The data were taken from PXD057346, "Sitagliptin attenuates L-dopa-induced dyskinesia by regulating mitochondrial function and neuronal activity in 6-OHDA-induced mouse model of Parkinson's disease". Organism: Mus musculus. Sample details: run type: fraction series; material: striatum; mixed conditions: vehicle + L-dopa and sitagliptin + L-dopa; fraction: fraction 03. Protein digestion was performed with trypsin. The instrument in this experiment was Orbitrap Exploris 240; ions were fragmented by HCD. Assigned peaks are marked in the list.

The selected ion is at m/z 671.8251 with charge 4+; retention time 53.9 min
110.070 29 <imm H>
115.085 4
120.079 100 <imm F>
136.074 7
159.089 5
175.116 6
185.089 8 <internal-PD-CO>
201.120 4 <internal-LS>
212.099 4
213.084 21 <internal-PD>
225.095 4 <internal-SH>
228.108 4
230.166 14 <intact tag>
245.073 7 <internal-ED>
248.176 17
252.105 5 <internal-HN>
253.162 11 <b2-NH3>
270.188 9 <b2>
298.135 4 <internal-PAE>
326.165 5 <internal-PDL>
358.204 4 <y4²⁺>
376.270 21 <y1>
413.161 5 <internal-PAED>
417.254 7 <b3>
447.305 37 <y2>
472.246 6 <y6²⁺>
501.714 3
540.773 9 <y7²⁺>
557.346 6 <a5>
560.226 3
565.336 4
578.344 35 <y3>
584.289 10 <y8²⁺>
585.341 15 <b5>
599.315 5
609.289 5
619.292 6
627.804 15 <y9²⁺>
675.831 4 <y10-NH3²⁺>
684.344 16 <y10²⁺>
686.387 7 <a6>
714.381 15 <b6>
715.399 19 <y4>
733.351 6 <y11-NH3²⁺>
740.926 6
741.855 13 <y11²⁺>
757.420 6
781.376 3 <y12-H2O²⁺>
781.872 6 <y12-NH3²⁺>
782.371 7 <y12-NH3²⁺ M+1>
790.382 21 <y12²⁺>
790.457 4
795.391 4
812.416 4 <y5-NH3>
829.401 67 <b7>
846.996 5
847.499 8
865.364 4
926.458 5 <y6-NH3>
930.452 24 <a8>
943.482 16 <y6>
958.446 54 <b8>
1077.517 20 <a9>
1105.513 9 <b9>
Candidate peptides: {"LRFPAEDEFPDLSSHNNHMAK(+229.16)": "very high"}
PTMs: a TMT 6/10/11-plex tag on K21 | Molecular formula: C115[13C]4H179N32[15N]O36S | Monoisotopic mass: 2683.3016 Da | Precursor mass error: -11.3 ppm | Cleavages seen: 17 of 20 | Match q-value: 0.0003 | From protein: Creatine kinase B-type (Ckb, Q04447) | Location: 12-32 | Protein's organism: Mus musculus | Precursor neutral mass: 2683.271 Da